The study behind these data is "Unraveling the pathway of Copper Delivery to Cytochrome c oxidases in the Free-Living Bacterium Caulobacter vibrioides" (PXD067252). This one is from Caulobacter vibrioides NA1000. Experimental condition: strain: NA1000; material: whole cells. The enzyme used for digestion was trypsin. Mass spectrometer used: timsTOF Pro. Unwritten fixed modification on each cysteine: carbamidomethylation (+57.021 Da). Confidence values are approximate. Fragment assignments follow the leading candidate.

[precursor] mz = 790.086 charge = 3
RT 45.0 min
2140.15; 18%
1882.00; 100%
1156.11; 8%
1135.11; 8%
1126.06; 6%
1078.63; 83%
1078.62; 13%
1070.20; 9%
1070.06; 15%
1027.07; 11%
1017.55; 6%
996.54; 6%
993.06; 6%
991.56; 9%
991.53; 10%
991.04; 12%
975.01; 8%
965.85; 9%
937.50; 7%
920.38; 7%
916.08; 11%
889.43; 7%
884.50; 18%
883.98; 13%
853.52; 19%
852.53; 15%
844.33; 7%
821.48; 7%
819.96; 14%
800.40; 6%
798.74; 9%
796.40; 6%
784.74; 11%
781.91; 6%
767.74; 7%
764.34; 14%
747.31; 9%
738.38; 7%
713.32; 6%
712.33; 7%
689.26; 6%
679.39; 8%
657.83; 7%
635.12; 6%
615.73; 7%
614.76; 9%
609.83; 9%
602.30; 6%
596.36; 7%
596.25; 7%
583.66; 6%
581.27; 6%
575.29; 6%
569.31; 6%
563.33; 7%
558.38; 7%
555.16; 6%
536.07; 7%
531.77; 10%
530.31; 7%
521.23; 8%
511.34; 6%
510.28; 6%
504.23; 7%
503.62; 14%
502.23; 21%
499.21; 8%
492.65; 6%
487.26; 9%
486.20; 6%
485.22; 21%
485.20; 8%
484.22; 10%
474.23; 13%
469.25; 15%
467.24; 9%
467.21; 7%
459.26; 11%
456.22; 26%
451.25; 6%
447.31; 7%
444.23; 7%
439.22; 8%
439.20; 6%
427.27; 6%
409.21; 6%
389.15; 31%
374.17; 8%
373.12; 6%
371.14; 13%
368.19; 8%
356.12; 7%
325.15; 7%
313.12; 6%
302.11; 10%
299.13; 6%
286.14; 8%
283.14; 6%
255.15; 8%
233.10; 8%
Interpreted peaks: 819.96: y14++; 883.98: y15++ +Q; 1882.00: y16 +D; 991.04: y17++ +V; 1070.06: y19++ +SA; 487.26: b6; 427.27: y3-NH3; 1017.55: y18-H2O++; 299.13: b4-H2O; 469.25: b6-H2O; 712.33: b8-H2O; 713.32: b8-NH3
Rank 1: TGASAVDQPLAQLIVDETDRIR - 0.60
Looks chimeric with: WDSIPEPPVLSALR [z=2] - 389.15: b3; 502.23: b4; 852.53: y8; 1078.63: y10